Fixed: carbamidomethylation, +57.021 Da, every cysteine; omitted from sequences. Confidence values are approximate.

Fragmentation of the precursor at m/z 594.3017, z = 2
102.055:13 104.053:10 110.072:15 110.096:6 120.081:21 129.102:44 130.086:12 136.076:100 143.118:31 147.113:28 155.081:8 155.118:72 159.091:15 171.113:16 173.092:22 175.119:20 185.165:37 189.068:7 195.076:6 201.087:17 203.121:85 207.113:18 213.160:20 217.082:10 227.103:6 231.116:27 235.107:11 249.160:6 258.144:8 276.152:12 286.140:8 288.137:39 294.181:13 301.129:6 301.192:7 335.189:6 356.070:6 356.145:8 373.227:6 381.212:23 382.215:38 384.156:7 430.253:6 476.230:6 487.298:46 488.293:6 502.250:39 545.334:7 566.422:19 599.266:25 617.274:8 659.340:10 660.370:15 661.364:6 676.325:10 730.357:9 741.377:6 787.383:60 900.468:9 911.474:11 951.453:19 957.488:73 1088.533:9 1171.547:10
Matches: {"VMGLGLS[+27.9949]PEEK": "probable"}
Modifications: formylation on S7 | Elemental formula: C51H86N12O18S | Explained intensity: 41% | Bonds covered: 9 of 10 | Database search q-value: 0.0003 | Protein match: Apoptosis-inducing factor 1, mitochondrial (Aifm1, Q9Z0X1) | Location: 98-108 | Residues whose order the peaks leave open: P8-E9
Peak annotations:
147.11	y1
276.15	y2
502.25	y4
617.27	y5
730.36	y6
787.38	y7
900.47	y8
957.49	y9
1088.53	y10
231.12	b2
288.14	b3
129.10	y1-H2O
130.09	y1-NH3
258.14	y2-H2O
599.27	y5-H2O
203.12	a2
286.14	int. GLS[+27.9949]
356.15	int. PEE
102.06	Imm-E
104.05	Imm-M

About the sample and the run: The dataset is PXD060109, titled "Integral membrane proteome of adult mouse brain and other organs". Origin (species): Mus musculus. The digestion used trypsin.